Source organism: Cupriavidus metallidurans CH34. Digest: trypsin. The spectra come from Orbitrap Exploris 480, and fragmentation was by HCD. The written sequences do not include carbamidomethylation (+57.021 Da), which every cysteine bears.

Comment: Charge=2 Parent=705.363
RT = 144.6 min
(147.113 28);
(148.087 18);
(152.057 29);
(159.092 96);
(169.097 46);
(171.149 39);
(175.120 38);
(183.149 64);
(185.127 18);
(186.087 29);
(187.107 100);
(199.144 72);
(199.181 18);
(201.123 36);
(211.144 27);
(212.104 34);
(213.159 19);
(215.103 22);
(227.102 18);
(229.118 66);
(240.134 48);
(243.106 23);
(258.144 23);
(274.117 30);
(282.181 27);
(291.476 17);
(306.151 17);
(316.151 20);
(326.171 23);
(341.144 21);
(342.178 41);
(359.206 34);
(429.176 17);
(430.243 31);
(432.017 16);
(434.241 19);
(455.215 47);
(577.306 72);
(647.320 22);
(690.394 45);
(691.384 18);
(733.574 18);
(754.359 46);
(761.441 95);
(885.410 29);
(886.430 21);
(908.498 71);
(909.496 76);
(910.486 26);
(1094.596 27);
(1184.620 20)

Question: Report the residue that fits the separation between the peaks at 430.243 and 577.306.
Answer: The gap is 147.063, which matches phenylalanine (F), residue mass 147.068.

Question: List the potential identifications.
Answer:
  LDSWFALFAPSR | 99%

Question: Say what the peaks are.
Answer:
immonium W: 159.092
y1: 175.120
a2: 201.123
b2: 229.118
b3: 316.151
y3-17: 342.178
y3: 359.206
y4: 430.243
y5: 577.306
y6: 690.394
y7: 761.441
y8: 908.498
y8 isotope: 909.496
y9: 1094.596

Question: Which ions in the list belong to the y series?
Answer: y1, y3, y4, y5, y6, y7, y8 and y9.